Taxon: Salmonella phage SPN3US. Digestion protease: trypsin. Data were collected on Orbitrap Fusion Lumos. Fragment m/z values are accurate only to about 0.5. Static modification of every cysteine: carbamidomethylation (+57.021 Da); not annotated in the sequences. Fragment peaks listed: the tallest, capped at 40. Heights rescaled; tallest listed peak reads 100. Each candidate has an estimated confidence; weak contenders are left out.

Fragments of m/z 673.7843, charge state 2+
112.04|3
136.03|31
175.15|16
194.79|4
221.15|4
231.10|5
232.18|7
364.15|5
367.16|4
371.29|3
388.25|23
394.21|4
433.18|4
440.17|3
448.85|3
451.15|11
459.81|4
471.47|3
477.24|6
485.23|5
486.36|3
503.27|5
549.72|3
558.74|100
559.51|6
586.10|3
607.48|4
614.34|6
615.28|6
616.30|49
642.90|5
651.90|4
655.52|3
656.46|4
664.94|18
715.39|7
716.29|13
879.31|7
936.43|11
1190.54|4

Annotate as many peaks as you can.
y1	175.15
y3	388.25
y4	503.27
y6(2+)	367.16
y7(2+)	448.85
y8(2+)	477.24
y9(2+)	558.74
y10(2+)	616.30
b2	231.10
b3	394.21
b4	451.15
y3-NH3	371.29
y4-H2O	485.23
y5-NH3	615.28
y6-NH3	716.29
y8-NH3	936.43
b4-H2O	433.18
precursor-H2O(2+)	664.94
imm(Y)	136.03

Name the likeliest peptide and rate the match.
  DDYGYTEDGRR, 99%